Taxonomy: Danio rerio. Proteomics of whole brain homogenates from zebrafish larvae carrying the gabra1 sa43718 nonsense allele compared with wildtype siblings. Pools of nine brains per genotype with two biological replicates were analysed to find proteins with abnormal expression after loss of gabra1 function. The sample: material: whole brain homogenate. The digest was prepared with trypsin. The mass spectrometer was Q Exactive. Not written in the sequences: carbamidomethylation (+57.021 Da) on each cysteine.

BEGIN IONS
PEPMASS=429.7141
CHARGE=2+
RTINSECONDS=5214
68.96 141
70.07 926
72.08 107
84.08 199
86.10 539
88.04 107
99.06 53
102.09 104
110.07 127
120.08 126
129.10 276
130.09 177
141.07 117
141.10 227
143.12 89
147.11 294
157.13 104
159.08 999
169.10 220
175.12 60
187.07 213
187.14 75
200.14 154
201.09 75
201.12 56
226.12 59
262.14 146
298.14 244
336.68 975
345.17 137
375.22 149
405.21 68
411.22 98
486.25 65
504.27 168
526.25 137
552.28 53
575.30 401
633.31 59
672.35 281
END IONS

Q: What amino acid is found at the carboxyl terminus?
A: Lysine, K.

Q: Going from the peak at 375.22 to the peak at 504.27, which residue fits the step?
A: The gap is 129.05, which matches glutamate (E), residue mass 129.04.

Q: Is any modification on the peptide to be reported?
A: Modifications to report: none.

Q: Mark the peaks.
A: immonium P (70.07), immonium K-NH3 (84.08), immonium L/I (86.10), a1 (88.04), y1-H2O (129.10), y1-NH3 (130.09), int AP-CO (141.10), y1 (147.11), a2 (159.08), int AP (169.10), b2 (187.07), int AE (201.09), y2 (262.14), int PAE (298.14), y6^2 (336.68), y3 (375.22), int PAEL (411.22), y4-H2O (486.25), y4 (504.27), int PAELD (526.25), y5 (575.30), y6 (672.35)

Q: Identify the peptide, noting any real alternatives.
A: DAPAELDK, probability 99%

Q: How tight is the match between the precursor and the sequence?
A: m/z (calc) = 429.7138; error = +0.7 ppm.

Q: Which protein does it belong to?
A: Antifreeze protein type IV (afp4, Q4L216), residues 26 to 33.

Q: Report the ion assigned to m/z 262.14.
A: The ion observed at m/z 262.14 is y2. It represents the last 2 residues (DK), charge 1+.

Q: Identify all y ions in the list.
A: y1, y2, y3, y4, y5 and y6.